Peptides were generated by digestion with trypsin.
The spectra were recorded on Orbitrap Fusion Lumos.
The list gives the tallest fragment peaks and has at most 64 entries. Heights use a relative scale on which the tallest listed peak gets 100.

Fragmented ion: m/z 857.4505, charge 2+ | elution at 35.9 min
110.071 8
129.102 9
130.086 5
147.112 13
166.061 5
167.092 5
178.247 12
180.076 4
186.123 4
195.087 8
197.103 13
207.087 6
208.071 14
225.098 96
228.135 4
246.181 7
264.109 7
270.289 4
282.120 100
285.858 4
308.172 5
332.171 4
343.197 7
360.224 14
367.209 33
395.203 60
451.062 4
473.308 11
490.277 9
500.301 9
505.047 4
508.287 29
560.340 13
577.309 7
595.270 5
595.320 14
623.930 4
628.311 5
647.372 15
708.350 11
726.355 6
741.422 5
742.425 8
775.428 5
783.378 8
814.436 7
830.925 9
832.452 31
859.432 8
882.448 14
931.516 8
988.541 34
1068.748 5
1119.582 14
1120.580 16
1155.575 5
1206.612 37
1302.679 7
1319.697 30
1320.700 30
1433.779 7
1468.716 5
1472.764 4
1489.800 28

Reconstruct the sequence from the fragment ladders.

The 2+ precursor ion, m/z 857.4505, has neutral mass 1712.886 Da.

Start at 19.018 (water plus a proton) and follow the y series from the C-terminus:
y1 147.112: +128.094 = K
y2 246.181: +99.069 = V
y3 360.224: +114.043 = N
y4 473.308: +113.084 = L/I
y5 560.340: +87.032 = S
y6 647.372: +87.032 = S
y7 775.428: +128.056 = Q
y8 832.452: +57.024 = G
y9 931.516: +99.064 = V
y10 988.541: +57.025 = G
y11 1119.582: +131.041 = M
y12 1206.612: +87.030 = S
y13 1319.697: +113.085 = L/I
y15 1489.800: +170.103 = a gap consistent with A + V, or G + L/I
Whole peptide (MH+) minus the last y ion: 224.09 = a gap consistent with H + S

b series from the N-terminal end, starting value H+ (1.007):
b2 225.098: +224.091 = a gap consistent with H + S
b3 282.120: +57.022 = G
b4 395.203: +113.083 = L/I
b5 508.287: +113.084 = L/I
b6 595.320: +87.033 = S
b7 726.355: +131.035 = M
b8 783.378: +57.023 = G
b9 882.448: +99.070 = V
b? 1468.716: +586.268 = a gap, not read here
Subtracting water and the last b ion from MH+: 227.17 = a gap consistent with K + V

These singly charged ions give only part of the sequence: (224.091 Da)GLLSMGVGQSSLNVK. Any L could be I.

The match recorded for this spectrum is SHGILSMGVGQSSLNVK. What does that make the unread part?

224.091: SH, 224.091 by calculation
Calculated mass 1712.888 Da; observed 1712.886 Da.

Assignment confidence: 99%
Marked peaks: [(110.071, "imm(H)"), (129.102, "y1-H2O"), (130.086, "y1-NH3"), (147.112, "y1"), (167.092, "internal-HG-CO"), (195.087, "internal-HG"), (197.103, "a2"), (207.087, "b2-H2O"), (225.098, "b2"), (228.135, "internal-LN"), (246.181, "y2"), (264.109, "b3-H2O"), (282.120, "b3"), (308.172, "internal-HGI"), (343.197, "y3-NH3"), (360.224, "y3"), (367.209, "a4"), (395.203, "b4"), (473.308, "y4"), (490.277, "b5-H2O"), (508.287, "b5"), (560.340, "y5"), (577.309, "b6-H2O"), (595.320, "b6"), (647.372, "y6"), (708.350, "b7-H2O"), (726.355, "b7"), (775.428, "y7"), (783.378, "b8"), (814.436, "y8-H2O"), (832.452, "y8"), (882.448, "b9"), (931.516, "y9"), (988.541, "y10"), (1119.582, "y11"), (1120.580, "y11+i"), (1206.612, "y12"), (1302.679, "y13-NH3"), (1319.697, "y13"), (1320.700, "y13+i"), (1468.716, "b15"), (1472.764, "y15-NH3"), (1489.800, "y15")]